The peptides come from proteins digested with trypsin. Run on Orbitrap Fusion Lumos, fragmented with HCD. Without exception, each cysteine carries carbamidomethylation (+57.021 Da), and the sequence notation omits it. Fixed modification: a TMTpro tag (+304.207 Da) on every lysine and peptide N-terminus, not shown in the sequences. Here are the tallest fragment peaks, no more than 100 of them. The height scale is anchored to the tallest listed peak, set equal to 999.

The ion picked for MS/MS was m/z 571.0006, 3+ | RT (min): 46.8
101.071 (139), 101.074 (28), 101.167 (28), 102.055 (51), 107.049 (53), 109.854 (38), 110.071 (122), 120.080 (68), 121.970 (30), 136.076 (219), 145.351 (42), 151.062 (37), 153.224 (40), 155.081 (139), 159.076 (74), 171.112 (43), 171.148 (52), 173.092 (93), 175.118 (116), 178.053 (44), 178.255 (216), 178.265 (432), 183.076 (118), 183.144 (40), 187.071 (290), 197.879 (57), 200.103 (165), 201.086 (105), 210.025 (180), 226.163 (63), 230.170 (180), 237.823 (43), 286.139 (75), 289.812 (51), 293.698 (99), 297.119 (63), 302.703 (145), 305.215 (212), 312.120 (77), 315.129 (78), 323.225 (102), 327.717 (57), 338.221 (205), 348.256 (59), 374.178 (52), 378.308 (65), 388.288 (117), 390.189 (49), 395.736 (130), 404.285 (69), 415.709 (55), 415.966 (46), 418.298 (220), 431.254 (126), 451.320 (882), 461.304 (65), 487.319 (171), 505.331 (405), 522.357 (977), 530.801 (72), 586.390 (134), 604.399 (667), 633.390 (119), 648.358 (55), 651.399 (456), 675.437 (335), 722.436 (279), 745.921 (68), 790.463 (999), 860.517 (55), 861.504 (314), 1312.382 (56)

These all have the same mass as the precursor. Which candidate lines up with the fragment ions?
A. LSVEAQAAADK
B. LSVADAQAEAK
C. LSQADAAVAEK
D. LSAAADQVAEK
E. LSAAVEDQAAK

The answer is B.

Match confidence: 0.99
Peaks accounted for: 101.071: Q immonium | 102.055: E immonium | 159.076: AD-CO internal | 171.112: VA internal | 173.092: AE-CO internal | 183.076: AE-H2O internal | 187.071: AD internal | 200.103: AQ internal | 201.086: AE internal | 226.163: y1++ | 286.139: VAD internal | 305.215: whole tag | 315.129: DAQ internal | 418.298: b1 | 451.320: y1 | 487.319: b2-H2O | 505.331: b2 | 522.357: y2 | 586.390: b3-H2O | 604.399: b3 | 633.390: y3-H2O | 651.399: y3 | 675.437: b4 | 722.436: y4 | 790.463: b5 | 861.504: b6